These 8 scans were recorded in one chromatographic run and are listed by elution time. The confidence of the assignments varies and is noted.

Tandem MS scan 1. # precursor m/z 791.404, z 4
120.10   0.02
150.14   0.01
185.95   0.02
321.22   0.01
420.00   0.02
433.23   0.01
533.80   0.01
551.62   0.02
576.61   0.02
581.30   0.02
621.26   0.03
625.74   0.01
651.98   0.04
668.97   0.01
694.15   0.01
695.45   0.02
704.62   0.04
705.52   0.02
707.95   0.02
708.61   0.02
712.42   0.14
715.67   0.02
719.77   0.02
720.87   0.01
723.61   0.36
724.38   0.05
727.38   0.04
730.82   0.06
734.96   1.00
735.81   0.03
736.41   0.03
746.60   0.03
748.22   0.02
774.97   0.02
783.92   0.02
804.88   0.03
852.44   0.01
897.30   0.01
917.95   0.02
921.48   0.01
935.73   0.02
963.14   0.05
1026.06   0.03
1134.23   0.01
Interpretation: SRSESFSNGNSESVHPALQRPAEPQVPVR (outside chance, 25%)
What each peak is:
695.45 → y6
734.96 → b14^2
1026.06 → y28^3

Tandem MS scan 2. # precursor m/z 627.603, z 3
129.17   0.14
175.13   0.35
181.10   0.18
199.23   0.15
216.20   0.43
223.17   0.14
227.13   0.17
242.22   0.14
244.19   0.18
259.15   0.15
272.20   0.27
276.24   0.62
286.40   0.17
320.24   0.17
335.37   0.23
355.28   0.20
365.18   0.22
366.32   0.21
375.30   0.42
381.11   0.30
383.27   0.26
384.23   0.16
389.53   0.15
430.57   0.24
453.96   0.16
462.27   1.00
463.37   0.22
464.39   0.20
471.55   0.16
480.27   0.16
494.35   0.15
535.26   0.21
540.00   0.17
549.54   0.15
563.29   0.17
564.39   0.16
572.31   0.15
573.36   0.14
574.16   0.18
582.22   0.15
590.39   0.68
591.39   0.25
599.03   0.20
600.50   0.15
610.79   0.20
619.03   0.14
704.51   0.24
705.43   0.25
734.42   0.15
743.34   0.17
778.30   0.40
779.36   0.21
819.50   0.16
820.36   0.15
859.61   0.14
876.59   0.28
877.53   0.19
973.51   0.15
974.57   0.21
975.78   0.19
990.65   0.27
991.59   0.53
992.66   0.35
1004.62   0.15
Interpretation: SQGDM[+15.9949]QDLNGNN[+0.9840]QSVTR (favoured, 70%); else SQGDM[+15.9949]QDLNGN[+0.9840]NQSVTR (outside chance, 20%)
The doubt is over which residue is modified.
What each peak is, taking the likeliest candidate:
175.13 → y1
216.20 → b2
276.24 → y2
375.30 → y3
462.27 → y4
463.37 → y4 M+1
535.26 → b5
590.39 → y5
591.39 → y5 M+1
705.43 → y6
778.30 → b7
779.36 → b7 M+1
819.50 → y7
876.59 → y8
877.53 → y8 M+1
973.51 → y9-NH3
990.65 → y9

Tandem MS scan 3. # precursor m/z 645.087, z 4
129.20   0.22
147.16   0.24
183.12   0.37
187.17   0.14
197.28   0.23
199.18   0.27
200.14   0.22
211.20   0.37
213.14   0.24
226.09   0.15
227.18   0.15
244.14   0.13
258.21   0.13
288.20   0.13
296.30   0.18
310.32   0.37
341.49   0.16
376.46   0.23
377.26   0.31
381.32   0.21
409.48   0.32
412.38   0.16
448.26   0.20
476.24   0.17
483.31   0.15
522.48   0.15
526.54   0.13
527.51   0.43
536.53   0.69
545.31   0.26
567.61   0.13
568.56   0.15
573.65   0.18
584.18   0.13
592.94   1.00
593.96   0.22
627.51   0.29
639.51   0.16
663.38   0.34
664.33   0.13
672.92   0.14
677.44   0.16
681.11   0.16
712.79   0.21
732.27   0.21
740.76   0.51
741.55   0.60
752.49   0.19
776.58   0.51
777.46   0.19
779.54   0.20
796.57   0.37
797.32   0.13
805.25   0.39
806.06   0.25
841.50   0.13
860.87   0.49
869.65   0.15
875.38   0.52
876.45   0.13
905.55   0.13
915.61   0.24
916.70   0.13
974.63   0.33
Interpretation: LLQTAATAAQQGGQAN[+0.9840]HPTAAVVTEK (favoured, 75%); else LLQTAATAAQQGGQ[+0.9840]ANHPTAAVVTEK (outside chance, 10%)
The doubt is over which residue is modified.
What each peak is, taking the likeliest candidate:
129.20 → y1-H2O
147.16 → y1
199.18 → a2
227.18 → b2
258.21 → y2-H2O
377.26 → y3
476.24 → y4
527.51 → b5
712.79 → y14^2
740.76 → y15^2
752.49 → b8-H2O
805.25 → y16^2
841.50 → b9
915.61 → y9
916.70 → y9 M+1

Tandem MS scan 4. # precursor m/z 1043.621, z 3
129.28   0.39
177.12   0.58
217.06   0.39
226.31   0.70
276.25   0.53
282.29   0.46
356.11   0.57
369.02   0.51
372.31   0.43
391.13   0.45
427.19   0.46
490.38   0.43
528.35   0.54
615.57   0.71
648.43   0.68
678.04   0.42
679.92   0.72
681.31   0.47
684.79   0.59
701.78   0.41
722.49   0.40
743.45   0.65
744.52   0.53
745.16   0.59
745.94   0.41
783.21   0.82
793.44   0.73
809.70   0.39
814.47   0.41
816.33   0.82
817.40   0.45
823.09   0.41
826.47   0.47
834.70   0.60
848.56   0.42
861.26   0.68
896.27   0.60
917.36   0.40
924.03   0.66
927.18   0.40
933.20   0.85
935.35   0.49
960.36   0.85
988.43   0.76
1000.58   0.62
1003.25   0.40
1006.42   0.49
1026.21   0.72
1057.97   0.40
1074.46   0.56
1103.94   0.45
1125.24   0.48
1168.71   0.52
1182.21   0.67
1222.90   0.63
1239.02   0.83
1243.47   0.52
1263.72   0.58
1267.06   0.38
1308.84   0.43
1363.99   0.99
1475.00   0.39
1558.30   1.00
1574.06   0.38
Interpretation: MLTPPLLLLLPLLSALVAAAIDAPKTC[+57.0215]SPK with an M+1 precursor (outside chance, 30%); else TGEDSISTLGLILGVGLLLLLVSILGYSLAK (outside chance, 15%)
The fragments do not clearly separate these candidates.
What each peak is, taking the likeliest candidate:
217.06 → a2
1003.25 → y9 or y20-H2O^2
1125.24 → y22^2

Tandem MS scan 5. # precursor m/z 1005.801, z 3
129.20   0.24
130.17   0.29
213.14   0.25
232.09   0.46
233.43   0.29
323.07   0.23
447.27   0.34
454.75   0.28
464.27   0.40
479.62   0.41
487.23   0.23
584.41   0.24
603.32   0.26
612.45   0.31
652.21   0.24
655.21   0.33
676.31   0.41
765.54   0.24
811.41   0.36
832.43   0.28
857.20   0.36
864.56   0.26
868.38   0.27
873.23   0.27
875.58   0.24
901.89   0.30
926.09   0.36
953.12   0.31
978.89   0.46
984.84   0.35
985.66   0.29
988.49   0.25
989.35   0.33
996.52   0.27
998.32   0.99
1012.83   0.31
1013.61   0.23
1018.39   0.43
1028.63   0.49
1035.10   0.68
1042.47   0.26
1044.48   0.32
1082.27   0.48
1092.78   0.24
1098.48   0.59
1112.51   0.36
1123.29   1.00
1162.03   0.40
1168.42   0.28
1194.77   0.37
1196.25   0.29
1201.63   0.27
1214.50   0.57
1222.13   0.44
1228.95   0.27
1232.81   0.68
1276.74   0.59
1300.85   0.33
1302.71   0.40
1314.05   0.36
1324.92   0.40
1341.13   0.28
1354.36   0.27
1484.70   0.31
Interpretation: no peptide assigned

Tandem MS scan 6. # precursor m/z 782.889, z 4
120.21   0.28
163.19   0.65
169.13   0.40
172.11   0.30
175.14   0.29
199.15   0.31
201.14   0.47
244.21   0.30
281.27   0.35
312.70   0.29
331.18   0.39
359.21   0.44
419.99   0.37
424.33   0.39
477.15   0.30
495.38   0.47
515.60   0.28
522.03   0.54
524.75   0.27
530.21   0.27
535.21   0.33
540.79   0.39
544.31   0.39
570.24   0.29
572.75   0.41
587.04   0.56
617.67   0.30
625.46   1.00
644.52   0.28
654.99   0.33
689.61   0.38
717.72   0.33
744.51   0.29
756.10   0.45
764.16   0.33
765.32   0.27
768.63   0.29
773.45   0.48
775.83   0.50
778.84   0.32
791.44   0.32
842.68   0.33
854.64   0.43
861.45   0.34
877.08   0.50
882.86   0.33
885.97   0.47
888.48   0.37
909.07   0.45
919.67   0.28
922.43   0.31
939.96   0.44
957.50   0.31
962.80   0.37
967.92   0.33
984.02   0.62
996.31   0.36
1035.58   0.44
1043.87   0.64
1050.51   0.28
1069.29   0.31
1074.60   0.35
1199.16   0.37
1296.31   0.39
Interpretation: not identified

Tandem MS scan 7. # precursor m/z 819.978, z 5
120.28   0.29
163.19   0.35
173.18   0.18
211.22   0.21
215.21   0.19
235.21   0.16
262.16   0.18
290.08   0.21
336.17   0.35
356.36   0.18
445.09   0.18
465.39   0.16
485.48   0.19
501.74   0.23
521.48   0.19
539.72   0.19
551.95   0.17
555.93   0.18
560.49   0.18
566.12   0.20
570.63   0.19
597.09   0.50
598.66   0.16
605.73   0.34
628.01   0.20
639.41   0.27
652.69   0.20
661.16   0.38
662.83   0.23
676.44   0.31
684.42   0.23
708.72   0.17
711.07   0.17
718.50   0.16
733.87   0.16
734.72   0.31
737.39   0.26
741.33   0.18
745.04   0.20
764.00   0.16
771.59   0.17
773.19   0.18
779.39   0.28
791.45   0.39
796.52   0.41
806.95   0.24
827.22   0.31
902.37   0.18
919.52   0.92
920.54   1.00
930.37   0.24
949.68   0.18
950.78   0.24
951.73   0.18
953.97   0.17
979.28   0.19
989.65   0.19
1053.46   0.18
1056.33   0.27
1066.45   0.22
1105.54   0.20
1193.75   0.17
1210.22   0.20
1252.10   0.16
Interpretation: unknown

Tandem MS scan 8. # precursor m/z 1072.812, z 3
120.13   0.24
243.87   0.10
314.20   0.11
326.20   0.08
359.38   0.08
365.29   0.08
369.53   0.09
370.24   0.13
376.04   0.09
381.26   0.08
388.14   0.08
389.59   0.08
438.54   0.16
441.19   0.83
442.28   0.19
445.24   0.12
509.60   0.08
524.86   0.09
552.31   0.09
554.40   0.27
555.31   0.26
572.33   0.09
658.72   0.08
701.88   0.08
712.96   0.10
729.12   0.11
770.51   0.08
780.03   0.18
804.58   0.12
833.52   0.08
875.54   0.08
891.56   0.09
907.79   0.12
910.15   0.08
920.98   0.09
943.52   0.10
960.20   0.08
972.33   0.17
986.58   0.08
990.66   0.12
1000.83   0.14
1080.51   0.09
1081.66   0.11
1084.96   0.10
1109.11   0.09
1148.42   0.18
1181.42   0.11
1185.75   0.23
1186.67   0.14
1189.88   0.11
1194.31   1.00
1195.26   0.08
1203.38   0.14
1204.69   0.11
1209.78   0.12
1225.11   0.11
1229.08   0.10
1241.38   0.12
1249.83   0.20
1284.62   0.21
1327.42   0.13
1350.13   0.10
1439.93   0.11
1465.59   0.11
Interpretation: none found

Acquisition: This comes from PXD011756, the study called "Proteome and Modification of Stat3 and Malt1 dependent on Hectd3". The sample analysed here came from Homo sapiens. Anti-Flag M2 immunoprecipitation, glycine elution; DTT/iodoacetamide, LysC then trypsin digestion, C18 desalting; self-packed C18 nanoLC 120 min gradient on Orbitrap Fusion, top-speed DDA, HCD ion trap MS/MS; searched for lysine ubiquitination (GG). The sample: strain: HEK293T; material: cells; treatment: Xpress-Hectd3 co-transfection; bait: Flag-Stat3 with HA-ubiquitin; extract: anti-Flag immunoprecipitation. Digestion protease: trypsin. Instrument: LTQ FT, HCD. MS2 resolution: low (0.5 m/z tolerance).